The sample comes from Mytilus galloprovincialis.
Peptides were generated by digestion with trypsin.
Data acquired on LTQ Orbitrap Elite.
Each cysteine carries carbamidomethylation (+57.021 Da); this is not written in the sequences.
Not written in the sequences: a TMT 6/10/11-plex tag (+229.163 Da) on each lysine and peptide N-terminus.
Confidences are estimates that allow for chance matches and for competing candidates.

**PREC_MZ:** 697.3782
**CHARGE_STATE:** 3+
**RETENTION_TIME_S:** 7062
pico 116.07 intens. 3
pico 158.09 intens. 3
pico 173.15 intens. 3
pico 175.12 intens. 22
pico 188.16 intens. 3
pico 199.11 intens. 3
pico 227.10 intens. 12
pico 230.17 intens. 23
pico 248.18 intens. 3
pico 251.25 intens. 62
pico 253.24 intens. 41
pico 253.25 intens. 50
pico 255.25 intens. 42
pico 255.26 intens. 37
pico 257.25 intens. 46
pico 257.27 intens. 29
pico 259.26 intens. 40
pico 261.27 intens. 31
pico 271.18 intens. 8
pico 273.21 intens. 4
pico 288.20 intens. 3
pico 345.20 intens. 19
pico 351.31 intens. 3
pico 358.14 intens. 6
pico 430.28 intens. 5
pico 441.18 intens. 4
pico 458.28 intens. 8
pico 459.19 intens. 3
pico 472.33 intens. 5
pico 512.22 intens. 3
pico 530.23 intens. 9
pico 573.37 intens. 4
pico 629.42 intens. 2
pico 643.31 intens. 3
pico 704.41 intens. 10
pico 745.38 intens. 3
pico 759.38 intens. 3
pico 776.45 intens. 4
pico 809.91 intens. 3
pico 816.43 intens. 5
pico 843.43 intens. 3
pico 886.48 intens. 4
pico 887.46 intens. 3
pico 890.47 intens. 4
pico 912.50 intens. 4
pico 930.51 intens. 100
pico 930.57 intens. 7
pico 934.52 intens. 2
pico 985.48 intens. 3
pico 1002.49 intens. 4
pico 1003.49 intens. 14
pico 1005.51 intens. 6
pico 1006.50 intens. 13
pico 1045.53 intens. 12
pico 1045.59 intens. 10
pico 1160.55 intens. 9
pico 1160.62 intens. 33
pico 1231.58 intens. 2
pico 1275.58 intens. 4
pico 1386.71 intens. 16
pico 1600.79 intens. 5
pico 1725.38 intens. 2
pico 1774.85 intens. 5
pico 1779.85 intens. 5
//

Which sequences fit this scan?
DIKDDDPEMTAIIR
Probability: 99%

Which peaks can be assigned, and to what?
158.09 [y1-NH3] | 175.12 [y1] | 230.17 [cleaved tag] | 271.18 [y2-NH3] | 288.20 [y2] | 345.20 [b1] | 358.14 [PEM internal] | 430.28 [a2] | 458.28 [b2] | 459.19 [PEMT internal] | 472.33 [y4] | 530.23 [PEMTA internal] | 573.37 [y5] | 643.31 [PEMTAI internal] | 704.41 [y6] | 759.38 [b9^2+] | 809.91 [b10^2+] | 816.43 [y7-NH3] | 912.50 [y8-H2O] | 930.51 [y8] | 930.57 [b4] | 1045.53 [y9] | 1045.59 [b5] | 1160.55 [y10] | 1160.62 [b6] | 1275.58 [y11] | 1386.71 [b8] | 1600.79 [b10-H2O]